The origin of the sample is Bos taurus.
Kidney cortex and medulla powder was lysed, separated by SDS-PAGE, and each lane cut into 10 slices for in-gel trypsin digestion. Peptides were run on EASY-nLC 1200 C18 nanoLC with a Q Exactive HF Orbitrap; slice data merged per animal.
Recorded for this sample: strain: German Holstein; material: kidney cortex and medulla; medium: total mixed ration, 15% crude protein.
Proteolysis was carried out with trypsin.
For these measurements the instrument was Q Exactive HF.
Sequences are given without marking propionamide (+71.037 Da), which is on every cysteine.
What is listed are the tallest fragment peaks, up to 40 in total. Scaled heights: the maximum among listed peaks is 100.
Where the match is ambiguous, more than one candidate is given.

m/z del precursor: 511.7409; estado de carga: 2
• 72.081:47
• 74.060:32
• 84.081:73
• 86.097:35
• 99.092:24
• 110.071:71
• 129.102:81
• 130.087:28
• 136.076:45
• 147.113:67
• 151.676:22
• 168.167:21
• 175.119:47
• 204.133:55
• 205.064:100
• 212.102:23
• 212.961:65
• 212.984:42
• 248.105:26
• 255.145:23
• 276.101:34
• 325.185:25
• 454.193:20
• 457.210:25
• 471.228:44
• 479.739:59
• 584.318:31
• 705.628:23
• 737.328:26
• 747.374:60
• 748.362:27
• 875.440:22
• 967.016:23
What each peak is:
205.064 → b2
129.102 → y1-H2O
84.081 → imm(K-NH3)
110.071 → imm(H)
147.113 → y1
747.374 → y7
479.739 → precursor-CH4SO^2
204.133 → y2
72.081 → imm(V)
136.076 → imm(Y)
276.101 → b3
584.318 → y6
130.087 → y1-NH3
248.105 → a3
212.102 → b3-CH4SO
255.145 → y5-H2O^2
875.440 → y9
Sequence: M(+15.99)GAYGHSVGK [99%]
Chemical formula: C43H67N13O14S; Precursor error: +2.1 ppm; Cleavages seen: 6 of 9; From protein: Kynureninase (KYNU, A0A3Q1MGN6); Residues: 129-138; Protein's organism: Bos taurus; Precursor neutral mass: 1021.467 Da; Residues the ladder does not order: G5-V8